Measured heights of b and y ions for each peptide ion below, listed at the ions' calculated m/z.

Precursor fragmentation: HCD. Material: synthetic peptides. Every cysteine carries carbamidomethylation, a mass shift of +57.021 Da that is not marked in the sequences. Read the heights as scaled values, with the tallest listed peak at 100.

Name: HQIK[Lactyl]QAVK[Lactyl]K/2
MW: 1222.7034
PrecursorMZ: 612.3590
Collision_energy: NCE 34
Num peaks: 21
147.113 26 y(1)
266.125 68 b(2)
290.166 4 b(4)²⁺
347.229 100 y(2)
354.195 13 b(5)²⁺
379.209 20 b(3)
389.714 14 b(6)²⁺
423.258 3 y(6)²⁺
446.297 18 y(3)
517.334 23 y(4)
539.306 1 b(8)²⁺
543.830 3 y(8)²⁺
579.325 26 b(4)
645.393 17 y(5)
707.383 23 b(5)
778.421 52 b(6)
845.509 33 y(6)
877.489 60 b(7)
958.593 67 y(7)
1077.605 14 b(8)
1086.652 33 y(8)

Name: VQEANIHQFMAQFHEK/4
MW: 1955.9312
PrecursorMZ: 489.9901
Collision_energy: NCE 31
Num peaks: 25
147.113 100 y(1)
207.111 7 y(3)²⁺
228.134 27 b(2)
276.155 19 y(2)
280.645 1 y(4)²⁺
344.674 4 y(5)²⁺
380.193 9 y(6)²⁺
389.187 23 y(9)³⁺
413.214 27 y(3)
428.214 9 b(4)
460.733 16 b(8)²⁺
534.267 16 b(9)²⁺
560.283 29 y(4)
561.268 24 b(14)³⁺
635.306 8 b(11)²⁺
651.806 15 y(10)²⁺
688.341 29 y(5)
759.378 38 y(6)
765.370 13 y(12)²⁺
800.888 16 y(13)²⁺
890.419 11 y(7)
920.458 3 b(8)
1037.487 12 y(8)
1165.546 9 y(9)
1302.605 7 y(10)

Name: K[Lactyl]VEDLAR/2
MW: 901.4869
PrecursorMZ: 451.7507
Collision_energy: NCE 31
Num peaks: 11
175.119 32 y(1)
246.156 16 y(2)
300.192 21 b(2)
302.158 1 y(5)²⁺
359.240 27 y(3)
429.234 5 b(3)
474.267 22 y(4)
544.261 2 b(4)
603.310 100 y(5)
657.345 1 b(5)
702.378 24 y(6)

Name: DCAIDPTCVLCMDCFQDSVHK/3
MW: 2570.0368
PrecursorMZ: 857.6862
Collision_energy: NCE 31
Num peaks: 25
147.113 23 y(1)
276.065 100 b(2)
284.172 17 y(2)
347.102 61 b(3)
460.186 7 b(4)
470.272 17 y(4)
568.245 1 y(9)²⁺
575.213 4 b(5)
585.299 12 y(5)
713.358 3 y(6)
770.323 10 y(12)²⁺
860.426 5 y(7)
899.873 10 y(14)²⁺
933.344 2 b(8)
998.923 25 y(16)²⁺
1020.457 6 y(8)
1032.412 2 b(9)
1056.436 12 y(17)²⁺
1112.978 3 y(18)²⁺
1135.484 16 y(9)
1148.497 4 y(19)²⁺
1266.524 20 y(10)
1426.555 28 y(11)
1539.639 13 y(12)
1638.707 5 y(13)

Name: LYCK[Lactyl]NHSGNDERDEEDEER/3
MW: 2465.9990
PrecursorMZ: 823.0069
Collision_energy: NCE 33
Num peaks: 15
175.119 28 y(1)
277.155 7 b(2)
304.162 36 y(2)
433.204 33 y(3)
539.226 9 y(8)²⁺
548.231 8 y(4)
603.747 100 y(9)²⁺
677.274 10 y(5)
746.793 44 y(12)²⁺
790.309 54 y(13)²⁺
806.316 13 y(6)
858.838 47 y(14)²⁺
915.860 47 y(15)²⁺
921.343 9 y(7)
1015.918 36 y(16)²⁺

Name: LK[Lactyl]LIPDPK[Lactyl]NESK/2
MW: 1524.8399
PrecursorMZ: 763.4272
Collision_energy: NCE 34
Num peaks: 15
147.113 4 y(1)
234.145 2 y(2)
314.207 100 b(2)
363.187 1 y(3)
387.703 1 y(6)²⁺
427.292 72 b(3)
477.230 7 y(4)
493.743 2 y(8)²⁺
540.376 3 b(4)
677.346 3 y(5)
774.399 87 y(6)
889.426 5 y(7)
986.479 78 y(8)
1099.563 15 y(9)
1212.647 13 y(10)